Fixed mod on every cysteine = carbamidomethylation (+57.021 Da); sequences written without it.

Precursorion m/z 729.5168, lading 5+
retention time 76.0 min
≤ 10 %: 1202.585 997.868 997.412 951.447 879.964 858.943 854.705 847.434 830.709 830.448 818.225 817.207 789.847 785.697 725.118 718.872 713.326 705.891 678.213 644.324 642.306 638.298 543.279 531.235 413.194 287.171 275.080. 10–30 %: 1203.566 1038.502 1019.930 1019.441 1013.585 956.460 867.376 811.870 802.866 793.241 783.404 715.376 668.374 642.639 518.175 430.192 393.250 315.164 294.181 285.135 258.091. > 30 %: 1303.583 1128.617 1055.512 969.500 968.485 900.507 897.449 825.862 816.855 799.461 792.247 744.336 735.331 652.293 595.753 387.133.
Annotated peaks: y2 +FK = 294.181, y3 +V = 393.250, y5 +FQ = 668.374, y6 +D = 783.404, y7 +N = 897.449, y8 +A = 968.485, y9 +S = 1055.512, y10 +F = 1202.585, y16++ = 997.412, b2 +HF = 285.135, b3 +Q = 413.194, b6 +MWH = 867.376, b8++ +HG = 531.235, b9++ +E = 595.753, b10 +L = 1303.583, b10++ = 652.293, b12++ +PS = 744.336, b13++ +Y = 825.862, y8-NH3 = 951.447, y9-NH3 = 1038.502, b12-H2O++ = 735.331, b13-H2O++ = 816.855, int. PC = 258.091, int. CN = 275.080, int. PCE = 387.133, int. PCEM = 518.175, int. PCEMCN = 792.247
Ranking:
#1 HFQMWHHGELPSYPCEMCNFSANDFQVFK (prob. 0.99)
Elemental formula: C164H223N43O45S4
Calculated monoisotopic mass: 3642.5366 Da
Protein: Zinc finger protein 518A (ZNF518A, Q6AHZ1)
Organism: Homo sapiens

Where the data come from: Taxon: Homo sapiens. Sample details: strain: U2OS; treatment: hydroxyurea; time: 2 h; extract: His10-SUMO-2 conjugate purification (denaturing). Proteins were cut into peptides with trypsin. Fragmentation technique: HCD.